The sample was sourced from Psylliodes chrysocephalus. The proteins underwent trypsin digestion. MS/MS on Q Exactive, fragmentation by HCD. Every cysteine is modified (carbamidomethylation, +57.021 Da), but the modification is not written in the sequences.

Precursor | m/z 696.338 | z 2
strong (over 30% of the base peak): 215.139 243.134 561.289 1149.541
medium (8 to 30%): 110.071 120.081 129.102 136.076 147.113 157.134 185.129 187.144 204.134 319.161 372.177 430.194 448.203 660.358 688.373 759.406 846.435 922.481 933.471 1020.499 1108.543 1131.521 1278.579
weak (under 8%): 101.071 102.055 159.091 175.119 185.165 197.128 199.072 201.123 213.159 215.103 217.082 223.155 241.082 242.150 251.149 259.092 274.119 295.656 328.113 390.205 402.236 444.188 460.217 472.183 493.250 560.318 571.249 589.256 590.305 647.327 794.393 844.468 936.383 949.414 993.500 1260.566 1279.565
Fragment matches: {"a2": 215.14, "b2": 243.13, "y10": 1149.54, "y5": 561.29, "y4": 448.20, "y9": 1020.50, "y6": 660.36, "y8": 933.47, "y7": 846.44, "y3": 319.16, "y2": 204.13, "y1-H2O": 129.10, "y11": 1278.58, "y1": 147.11, "b3": 372.18, "y4-H2O": 430.19, "immonium E": 102.06, "internal EE": 259.09, "immonium W": 159.09, "internal VI": 213.16, "internal SW": 274.12, "internal SSWV": 460.22, "internal VI-CO": 185.17, "internal EE-H2O": 241.08, "y11-H2O": 1260.57, "internal ES": 217.08, "internal ES-H2O": 199.07}
Possible peptides:
1. LEESSWVIEDGK - very high
Molecular formula: C61H94N14O23; Calculated mass: 1390.6616 Da; Explained intensity: 70%; Cleavages seen: 11 of 11; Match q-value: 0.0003; Protein: Nuclear migration protein nudC (PSYICH_LOCUS6751, A0A9P0CSQ3); Measured neutral mass: 1390.661 Da; Order taken from the database: none